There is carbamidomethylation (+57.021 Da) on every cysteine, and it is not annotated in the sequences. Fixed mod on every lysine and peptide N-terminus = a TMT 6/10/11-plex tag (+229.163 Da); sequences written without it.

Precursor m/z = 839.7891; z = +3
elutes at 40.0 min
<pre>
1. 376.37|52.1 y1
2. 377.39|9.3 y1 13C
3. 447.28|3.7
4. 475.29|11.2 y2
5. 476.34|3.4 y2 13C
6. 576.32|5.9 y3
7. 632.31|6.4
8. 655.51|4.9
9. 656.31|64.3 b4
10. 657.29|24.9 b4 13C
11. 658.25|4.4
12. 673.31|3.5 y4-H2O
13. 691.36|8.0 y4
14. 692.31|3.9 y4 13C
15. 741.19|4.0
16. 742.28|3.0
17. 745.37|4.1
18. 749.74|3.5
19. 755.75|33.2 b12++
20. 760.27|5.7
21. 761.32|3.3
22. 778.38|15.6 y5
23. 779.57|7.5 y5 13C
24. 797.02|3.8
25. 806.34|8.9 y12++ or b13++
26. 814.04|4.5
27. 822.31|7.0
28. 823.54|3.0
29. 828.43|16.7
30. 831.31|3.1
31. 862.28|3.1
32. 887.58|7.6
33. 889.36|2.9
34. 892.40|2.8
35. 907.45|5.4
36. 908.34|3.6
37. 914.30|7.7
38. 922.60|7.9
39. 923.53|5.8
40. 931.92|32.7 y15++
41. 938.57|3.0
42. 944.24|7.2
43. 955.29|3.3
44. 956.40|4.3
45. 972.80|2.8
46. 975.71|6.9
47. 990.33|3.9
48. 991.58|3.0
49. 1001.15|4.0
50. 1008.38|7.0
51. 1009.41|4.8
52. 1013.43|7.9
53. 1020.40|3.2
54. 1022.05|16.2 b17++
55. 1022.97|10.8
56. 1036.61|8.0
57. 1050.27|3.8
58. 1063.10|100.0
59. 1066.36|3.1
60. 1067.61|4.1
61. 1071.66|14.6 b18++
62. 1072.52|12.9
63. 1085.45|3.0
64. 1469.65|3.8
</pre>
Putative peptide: ETPVPPGLDFNLTESDTVK, very high, 99%
Modifications: only the fixed ones | Monoisotopic mass: 2516.3416 Da | Precursor error: +1.5 ppm | Matched intensity: 48% | Backbone bonds with an ion: 7 of 18 | Measured neutral mass: 2516.345 Da | Residues whose order the peaks leave open: E1-V4, P5-L12, T13-E14

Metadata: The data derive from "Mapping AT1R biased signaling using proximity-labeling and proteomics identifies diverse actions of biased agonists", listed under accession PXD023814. The sample was sourced from Homo sapiens. Recorded for this sample: material: cells (streptavidin-enriched proximity-labeled proteins); genotype: doxycycline-inducible AT1R-APEX overexpression; extract: biotin-streptavidin enrichment; method: TMT multiplexed labeling, Orbitrap. Digest: trypsin. Precursors were fragmented using CID. MS2 resolution: low (0.5 m/z tolerance).